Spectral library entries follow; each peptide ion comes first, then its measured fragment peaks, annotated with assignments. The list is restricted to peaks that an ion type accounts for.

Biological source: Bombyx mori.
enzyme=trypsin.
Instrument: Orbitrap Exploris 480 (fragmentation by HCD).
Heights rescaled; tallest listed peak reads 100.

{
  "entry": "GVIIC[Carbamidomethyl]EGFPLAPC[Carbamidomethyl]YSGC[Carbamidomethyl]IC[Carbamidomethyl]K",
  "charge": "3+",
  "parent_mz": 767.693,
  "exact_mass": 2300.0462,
  "m_z": [270.182, 282.183, 307.145, 347.104, 420.230, 494.170, 572.736, 637.284, 724.318, 876.435, 887.381, 1144.464, 1215.501],
  "height": [35, 18, 38, 20, 11, 15, 53, 28, 43, 34, 56, 100, 13],
  "assignment": ["b3", "int PLA", "y2", "int C[Carbamidomethyl]EG", "y3", "int C[Carbamidomethyl]EGF", "y9²⁺", "y5", "y6", "b8", "y7", "y9", "y10"]
}
Certainty: 99%

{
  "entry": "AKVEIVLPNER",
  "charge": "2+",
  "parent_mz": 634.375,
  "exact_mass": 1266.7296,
  "m_z": [175.120, 183.114, 185.166, 200.141, 201.125, 212.105, 213.162, 229.120, 243.137, 271.215, 281.199, 282.184, 299.210, 339.207, 341.148, 342.205, 357.217, 400.259, 410.244, 428.252, 441.275, 470.301, 513.344, 515.261, 541.337, 598.862, 611.320, 628.345, 640.406, 727.415, 753.491, 840.499, 951.530, 969.542, 1068.612],
  "height": [16, 7, 2, 68, 5, 2, 3, 15, 3, 3, 19, 4, 32, 3, 2, 13, 4, 3, 4, 12, 5, 3, 6, 48, 8, 3, 5, 43, 5, 79, 3, 64, 7, 100, 87],
  "assignment": ["y1", "b2-NH3", "int IV-CO", "b2", "int VE-CO", "int PN", "int IV", "int VE", "int EI", "a3", "b3-H2O", "b3-NH3", "b3", "int KVE-H2O", "int PNE", "int VEI", "int KVE", "a4", "b4-H2O", "b4", "int VEIV", "int KVEI", "a5", "y4", "b5", "y10²⁺", "y5-NH3", "y5", "b6", "y6", "b7", "y7", "y8-H2O", "y8", "y9"]
}
Certainty: 99%